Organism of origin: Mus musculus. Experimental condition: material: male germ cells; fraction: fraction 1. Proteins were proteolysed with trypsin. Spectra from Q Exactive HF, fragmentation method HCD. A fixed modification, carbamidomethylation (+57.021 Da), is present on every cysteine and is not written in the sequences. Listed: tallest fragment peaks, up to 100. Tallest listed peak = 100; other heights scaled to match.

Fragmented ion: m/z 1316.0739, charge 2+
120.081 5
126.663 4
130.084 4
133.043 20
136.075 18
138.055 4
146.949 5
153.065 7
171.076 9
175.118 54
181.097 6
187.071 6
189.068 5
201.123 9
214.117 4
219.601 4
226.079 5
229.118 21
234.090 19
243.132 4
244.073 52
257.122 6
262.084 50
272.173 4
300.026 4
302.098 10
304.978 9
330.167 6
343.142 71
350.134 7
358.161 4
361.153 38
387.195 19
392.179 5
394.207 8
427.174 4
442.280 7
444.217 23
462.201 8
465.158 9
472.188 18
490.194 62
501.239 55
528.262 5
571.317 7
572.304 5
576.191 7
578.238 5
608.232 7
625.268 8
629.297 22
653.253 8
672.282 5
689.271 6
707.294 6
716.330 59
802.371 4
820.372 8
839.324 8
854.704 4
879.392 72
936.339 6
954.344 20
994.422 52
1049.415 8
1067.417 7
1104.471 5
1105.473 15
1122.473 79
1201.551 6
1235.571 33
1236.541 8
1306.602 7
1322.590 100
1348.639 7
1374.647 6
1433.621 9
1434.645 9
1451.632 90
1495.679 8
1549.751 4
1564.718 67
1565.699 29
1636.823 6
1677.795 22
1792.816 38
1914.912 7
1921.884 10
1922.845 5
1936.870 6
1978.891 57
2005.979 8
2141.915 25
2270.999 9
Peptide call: CTVEYGEDLLESIQDYSQGGPDR
Posterior probability: 0.99
Also possible: none
PTMs: only the fixed ones; Mass error: -4.2 ppm; Matched intensity: 80%; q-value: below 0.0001; Source protein: DNA (cytosine-5)-methyltransferase 1 (Dnmt1, P13864); Location: 1063-1085; Order not fixed by the main ion series: C1-T2, P21-D22
What each peak is:
y12	1322.59
y13	1451.63
y10	1122.47
y8	879.39
b3-H2O	343.14
y14	1564.72
b4	490.19
y7	716.33
y18	1978.89
y5	501.24
y1	175.12
y9	994.42
b2-H2O	244.07
b2	262.08
b3	361.15
y16	1792.82
y11	1235.57
y4	444.22
y15	1677.80
y6	629.30
internal VE	229.12
b8	954.34
a1	133.04
a2	234.09
y3	387.20
imm(Y)	136.08
b4-H2O	472.19
y17	1921.88
internal GED	302.10
internal TV	201.12
y20	2271.00
y13-H2O	1433.62
internal YGED	465.16
a4	462.20
b7	839.32
b9-H2O	1049.42
b5	653.25
internal EYG	350.13
b9	1067.42
internal TVE	330.17
b8-H2O	936.34
internal GE	187.07
y10-H2O	1104.47
internal VEY	392.18
internal LE	243.13
internal EDL	358.16